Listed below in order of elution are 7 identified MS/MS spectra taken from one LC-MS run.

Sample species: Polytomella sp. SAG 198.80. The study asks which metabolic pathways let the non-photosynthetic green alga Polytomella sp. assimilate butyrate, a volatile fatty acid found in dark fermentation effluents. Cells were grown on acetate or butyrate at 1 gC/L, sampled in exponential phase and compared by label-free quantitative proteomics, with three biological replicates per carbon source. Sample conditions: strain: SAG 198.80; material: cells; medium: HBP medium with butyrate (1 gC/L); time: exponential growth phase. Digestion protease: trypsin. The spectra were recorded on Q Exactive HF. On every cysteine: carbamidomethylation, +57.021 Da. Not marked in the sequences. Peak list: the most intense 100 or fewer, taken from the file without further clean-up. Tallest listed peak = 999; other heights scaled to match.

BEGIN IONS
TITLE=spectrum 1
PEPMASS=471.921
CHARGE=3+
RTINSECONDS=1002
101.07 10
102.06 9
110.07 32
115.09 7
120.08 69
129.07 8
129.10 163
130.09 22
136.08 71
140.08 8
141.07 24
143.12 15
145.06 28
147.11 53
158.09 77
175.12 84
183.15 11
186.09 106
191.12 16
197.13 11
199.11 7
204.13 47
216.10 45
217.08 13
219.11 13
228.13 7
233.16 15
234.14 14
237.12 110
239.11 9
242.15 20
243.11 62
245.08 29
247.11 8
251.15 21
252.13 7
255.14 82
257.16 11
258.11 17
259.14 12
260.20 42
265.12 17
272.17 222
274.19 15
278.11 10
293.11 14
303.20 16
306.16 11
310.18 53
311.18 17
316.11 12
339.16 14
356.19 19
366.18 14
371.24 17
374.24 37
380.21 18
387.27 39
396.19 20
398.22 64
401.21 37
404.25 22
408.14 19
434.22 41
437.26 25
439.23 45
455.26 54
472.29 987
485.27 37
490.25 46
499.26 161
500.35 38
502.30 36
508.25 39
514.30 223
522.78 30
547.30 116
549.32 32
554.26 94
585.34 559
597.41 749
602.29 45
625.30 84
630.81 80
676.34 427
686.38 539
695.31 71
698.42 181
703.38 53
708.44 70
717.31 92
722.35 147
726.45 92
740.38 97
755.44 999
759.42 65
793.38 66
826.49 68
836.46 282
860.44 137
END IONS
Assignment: GVFLHTDAAQAVGK
Posterior probability: 90%
Fragment matches: {"129.10": "a2", "499.26": "y10 2+", "860.44": "y9", "120.08": "imm F", "147.11": "y1", "204.13": "y2", "490.25": "y10-H2O 2+", "374.24": "y4", "485.27": "y5-NH3", "502.30": "y5", "110.07": "imm H", "130.09": "y1-NH3", "303.20": "y3", "101.07": "imm Q"}
Further peaks fit a co-eluting peptide: NAGLALEPR (2+), giving y1 175.12, b2 186.09, b3 243.11, y2 272.17, b4 356.19, y3 401.21, y4 514.30, y5 585.34, y6 698.42, y7 755.44

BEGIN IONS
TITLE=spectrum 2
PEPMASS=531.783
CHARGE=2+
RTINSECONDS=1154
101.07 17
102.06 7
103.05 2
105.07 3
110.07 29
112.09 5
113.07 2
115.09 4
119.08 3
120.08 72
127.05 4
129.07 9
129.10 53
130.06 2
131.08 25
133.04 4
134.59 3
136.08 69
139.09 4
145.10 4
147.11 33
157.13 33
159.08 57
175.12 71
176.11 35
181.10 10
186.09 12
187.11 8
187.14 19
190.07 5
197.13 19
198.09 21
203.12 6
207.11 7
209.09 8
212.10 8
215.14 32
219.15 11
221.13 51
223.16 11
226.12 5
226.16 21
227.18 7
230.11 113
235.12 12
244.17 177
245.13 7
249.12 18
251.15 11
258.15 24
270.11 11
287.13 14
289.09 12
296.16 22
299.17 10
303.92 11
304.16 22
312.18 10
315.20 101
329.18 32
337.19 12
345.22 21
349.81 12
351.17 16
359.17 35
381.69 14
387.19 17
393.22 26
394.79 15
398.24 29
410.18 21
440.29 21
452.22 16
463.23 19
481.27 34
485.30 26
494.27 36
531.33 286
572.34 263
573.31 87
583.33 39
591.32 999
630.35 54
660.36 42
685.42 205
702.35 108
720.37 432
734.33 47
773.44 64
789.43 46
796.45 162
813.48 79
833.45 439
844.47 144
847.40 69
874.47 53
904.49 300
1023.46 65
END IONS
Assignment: SAALEPTFAR
Posterior probability: 99%
Fragment matches: {"591.32": "y5", "833.45": "y7", "720.37": "y6", "904.49": "y8", "230.11": "b3", "702.35": "y6-H2O", "120.08": "imm F", "175.12": "y1", "159.08": "b2", "221.13": "int. TF-CO", "494.27": "y4", "393.22": "y3", "131.08": "a2", "296.16": "y5 2+", "249.12": "int. TF", "212.10": "b3-H2O", "102.06": "imm E", "112.09": "imm R-NH3"}

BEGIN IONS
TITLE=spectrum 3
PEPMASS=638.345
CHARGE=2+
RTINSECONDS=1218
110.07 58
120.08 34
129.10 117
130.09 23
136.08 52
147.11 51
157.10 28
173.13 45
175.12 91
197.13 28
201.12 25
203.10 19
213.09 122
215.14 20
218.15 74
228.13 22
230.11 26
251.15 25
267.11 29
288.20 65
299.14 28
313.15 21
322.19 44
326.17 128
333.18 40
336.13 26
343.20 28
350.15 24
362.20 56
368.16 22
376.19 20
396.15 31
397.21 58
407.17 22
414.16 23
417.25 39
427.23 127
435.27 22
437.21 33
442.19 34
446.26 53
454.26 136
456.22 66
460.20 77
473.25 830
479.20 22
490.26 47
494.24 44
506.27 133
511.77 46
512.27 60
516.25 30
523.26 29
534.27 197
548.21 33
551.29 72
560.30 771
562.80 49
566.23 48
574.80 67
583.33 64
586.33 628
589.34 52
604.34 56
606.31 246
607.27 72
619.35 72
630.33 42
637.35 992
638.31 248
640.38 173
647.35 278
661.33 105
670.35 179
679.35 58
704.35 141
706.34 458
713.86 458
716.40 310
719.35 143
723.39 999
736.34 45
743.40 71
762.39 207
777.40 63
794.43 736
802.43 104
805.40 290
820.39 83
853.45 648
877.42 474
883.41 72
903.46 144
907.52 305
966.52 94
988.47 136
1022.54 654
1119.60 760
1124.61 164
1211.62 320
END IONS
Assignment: GVPDLAHLPSNR
Posterior probability: 99%
Fragment matches: {"723.39": "y6", "473.25": "y4", "560.30": "y10 2+", "1119.60": "y10", "794.43": "y7", "1022.54": "y9", "586.33": "y5", "907.52": "y8", "647.35": "int. PDLAHL", "534.27": "int. PDLAH", "454.26": "y8 2+", "326.17": "int. PDL", "213.09": "int. PD", "129.10": "a2", "175.12": "y1", "551.29": "b11 2+", "456.22": "y4-NH3", "777.40": "y7-NH3", "110.07": "imm H", "397.21": "int. PDLA", "362.20": "y6 2+", "511.77": "y9 2+", "322.19": "int. LAH", "437.21": "int. DLAH", "157.10": "b2", "197.13": "int. VP", "299.14": "int. PSN", "251.15": "int. HL", "376.19": "y3"}

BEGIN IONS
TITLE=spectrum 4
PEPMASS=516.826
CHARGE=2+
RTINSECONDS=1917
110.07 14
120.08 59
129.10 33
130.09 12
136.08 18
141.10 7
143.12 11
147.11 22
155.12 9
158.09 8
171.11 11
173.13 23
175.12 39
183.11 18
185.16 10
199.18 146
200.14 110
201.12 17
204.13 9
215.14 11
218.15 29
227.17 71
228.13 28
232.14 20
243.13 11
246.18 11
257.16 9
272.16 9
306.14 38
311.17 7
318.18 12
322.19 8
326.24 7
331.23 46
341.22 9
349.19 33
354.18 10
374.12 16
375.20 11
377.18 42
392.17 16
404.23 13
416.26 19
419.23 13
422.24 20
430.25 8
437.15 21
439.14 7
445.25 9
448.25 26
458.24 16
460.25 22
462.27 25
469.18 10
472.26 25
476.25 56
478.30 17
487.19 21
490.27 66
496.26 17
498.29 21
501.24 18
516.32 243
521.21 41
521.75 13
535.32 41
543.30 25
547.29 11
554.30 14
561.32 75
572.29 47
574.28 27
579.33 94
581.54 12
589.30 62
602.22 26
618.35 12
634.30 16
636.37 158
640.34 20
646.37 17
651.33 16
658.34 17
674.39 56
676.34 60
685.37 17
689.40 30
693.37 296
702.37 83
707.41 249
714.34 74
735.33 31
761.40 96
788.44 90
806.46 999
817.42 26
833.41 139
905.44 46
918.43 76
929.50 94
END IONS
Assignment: LIVATGFIAK
Posterior probability: 99%
Fragment matches: {"707.41": "y7", "636.37": "y6", "199.18": "a2", "200.14": "y2-H2O", "227.17": "b2", "120.08": "imm F", "331.23": "y3", "535.32": "y5", "129.10": "y1-H2O", "689.40": "y7-H2O", "218.15": "y2", "147.11": "y1", "478.30": "y4", "201.12": "y2-NH3", "130.09": "y1-NH3", "326.24": "b3"}

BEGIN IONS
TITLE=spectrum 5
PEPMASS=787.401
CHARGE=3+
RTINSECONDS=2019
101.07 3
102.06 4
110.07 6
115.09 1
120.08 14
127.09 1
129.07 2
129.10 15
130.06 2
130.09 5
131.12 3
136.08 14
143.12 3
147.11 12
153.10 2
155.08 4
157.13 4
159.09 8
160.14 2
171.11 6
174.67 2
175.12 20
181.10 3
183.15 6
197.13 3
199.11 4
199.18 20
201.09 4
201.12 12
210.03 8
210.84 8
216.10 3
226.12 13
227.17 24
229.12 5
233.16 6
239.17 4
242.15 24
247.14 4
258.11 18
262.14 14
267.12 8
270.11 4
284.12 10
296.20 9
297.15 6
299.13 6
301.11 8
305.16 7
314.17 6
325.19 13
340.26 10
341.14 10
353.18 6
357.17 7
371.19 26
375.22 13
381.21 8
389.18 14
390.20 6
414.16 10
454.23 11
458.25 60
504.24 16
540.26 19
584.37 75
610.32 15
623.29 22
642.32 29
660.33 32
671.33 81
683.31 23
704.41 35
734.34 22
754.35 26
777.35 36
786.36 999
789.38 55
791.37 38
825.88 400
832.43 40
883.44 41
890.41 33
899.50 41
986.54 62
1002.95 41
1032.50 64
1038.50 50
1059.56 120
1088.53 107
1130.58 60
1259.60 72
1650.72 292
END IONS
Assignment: ILLQELPGEEGEEKDAAYLDK
Posterior probability: 90%
Fragment matches: {"825.88": "y15 2+", "1650.72": "y15", "777.35": "y14 2+", "371.19": "int. LQE", "227.17": "b2", "199.18": "a2", "258.11": "int. DAA", "129.10": "y1-H2O", "136.08": "imm Y", "262.14": "y2", "375.22": "y3", "147.11": "y1", "284.12": "int. PGE", "340.26": "b3", "305.16": "y5 2+", "353.18": "int. LQE-H2O", "130.09": "y1-NH3", "102.06": "imm E", "101.07": "imm Q"}

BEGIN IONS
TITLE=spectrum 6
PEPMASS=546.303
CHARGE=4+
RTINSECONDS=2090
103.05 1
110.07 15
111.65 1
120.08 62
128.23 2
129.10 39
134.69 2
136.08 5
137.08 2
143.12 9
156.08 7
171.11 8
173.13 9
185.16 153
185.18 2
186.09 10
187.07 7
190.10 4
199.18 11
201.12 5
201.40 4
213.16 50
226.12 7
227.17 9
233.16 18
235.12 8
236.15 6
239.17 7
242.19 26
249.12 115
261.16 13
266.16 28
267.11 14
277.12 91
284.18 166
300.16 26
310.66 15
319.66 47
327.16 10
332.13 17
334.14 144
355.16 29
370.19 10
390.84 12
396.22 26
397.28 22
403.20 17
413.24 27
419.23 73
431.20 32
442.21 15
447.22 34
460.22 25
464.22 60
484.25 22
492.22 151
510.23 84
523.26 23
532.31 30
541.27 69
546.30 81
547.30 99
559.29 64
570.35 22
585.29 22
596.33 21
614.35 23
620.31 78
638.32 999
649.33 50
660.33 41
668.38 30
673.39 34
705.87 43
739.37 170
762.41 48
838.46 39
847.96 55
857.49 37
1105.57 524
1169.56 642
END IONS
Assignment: VIFEGILLKPSM(ox)VTPGAEHK
Posterior probability: 90%
Fragment matches: {"638.32": "y6", "1169.56": "y11", "1105.57": "y11-CH4SO", "739.37": "y7", "185.16": "a2", "492.22": "int. PGAEH", "334.14": "int. FEG", "249.12": "int. FE-CO", "277.12": "int. FE", "546.30": "prec 4+", "620.31": "y6-H2O", "541.27": "y5", "120.08": "imm F", "213.16": "b2", "649.33": "y12 2+", "762.41": "y14 2+", "319.66": "y6 2+", "705.87": "y13 2+", "129.10": "y1-H2O", "838.46": "y16-H2O 2+", "447.22": "int. IFEG", "431.20": "int. PSM(ox)V", "355.16": "int. PGAE", "266.16": "y2-H2O", "413.24": "int. EGIL", "242.19": "int. LK", "300.16": "int. EGI", "460.22": "int. KPSM(ox)", "523.26": "y5-H2O", "585.29": "y11 2+", "484.25": "y4", "397.28": "int. GILL", "233.16": "int. IF-CO", "332.13": "int. PSM(ox)", "310.66": "y6-H2O 2+", "110.07": "imm H", "267.11": "int. EH", "261.16": "int. IF", "199.18": "int. IL-CO", "327.16": "int. TPGA", "370.19": "y7 2+", "143.12": "int. GI-CO", "173.13": "int. VT-CO", "227.17": "int. IL", "171.11": "int. GI", "187.07": "int. EG", "226.12": "int. PGA", "201.12": "int. VT"}

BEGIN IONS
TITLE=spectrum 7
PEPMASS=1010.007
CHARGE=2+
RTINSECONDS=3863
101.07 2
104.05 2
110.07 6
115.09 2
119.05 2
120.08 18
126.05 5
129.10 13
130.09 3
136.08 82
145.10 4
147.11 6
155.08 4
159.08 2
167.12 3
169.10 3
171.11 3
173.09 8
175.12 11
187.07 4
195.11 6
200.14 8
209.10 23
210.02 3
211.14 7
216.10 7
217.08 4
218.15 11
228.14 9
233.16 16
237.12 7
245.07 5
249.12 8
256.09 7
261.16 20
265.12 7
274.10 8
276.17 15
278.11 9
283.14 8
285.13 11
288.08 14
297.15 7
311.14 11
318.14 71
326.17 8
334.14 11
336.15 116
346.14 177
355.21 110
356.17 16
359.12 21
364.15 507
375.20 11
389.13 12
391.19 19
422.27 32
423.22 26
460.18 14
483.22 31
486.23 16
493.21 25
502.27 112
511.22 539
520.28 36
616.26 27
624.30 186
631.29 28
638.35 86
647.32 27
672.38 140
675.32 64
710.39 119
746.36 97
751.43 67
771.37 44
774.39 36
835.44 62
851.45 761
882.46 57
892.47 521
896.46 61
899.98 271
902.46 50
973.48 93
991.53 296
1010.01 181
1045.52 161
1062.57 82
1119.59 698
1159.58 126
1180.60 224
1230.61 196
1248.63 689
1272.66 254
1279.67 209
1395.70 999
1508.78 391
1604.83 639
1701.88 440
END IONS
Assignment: (ac)-GTYFLFEGAVGYGLFHAK
Posterior probability: 99%
Fragment matches: {"1395.70": "y13", "1119.59": "y11", "1248.63": "y12", "511.22": "b4", "892.47": "y8", "364.15": "b3", "1508.78": "y14", "991.53": "y9", "1230.61": "y12-H2O", "624.30": "b5", "1010.01": "prec 2+", "346.14": "b3-H2O", "672.38": "y6", "336.15": "a3", "502.27": "y4", "355.21": "y3", "136.08": "imm Y", "1062.57": "y10", "835.44": "y7", "771.37": "b6", "483.22": "a4", "493.21": "b4-H2O", "209.10": "int. HA", "261.16": "int. FL", "391.19": "int. AVGY", "120.08": "imm F", "233.16": "int. FL-CO", "129.10": "y1-H2O", "285.13": "int. FH", "334.14": "int. FEG", "218.15": "y2", "311.14": "int. YF", "278.11": "int. GYG", "228.14": "int. GAV", "173.09": "a2", "283.14": "int. YF-CO", "200.14": "y2-H2O", "237.12": "int. TY-CO", "265.12": "int. TY", "147.11": "y1", "110.07": "imm H", "187.07": "int. EG", "130.09": "y1-NH3", "171.11": "int. AV", "159.08": "int. EG-CO"}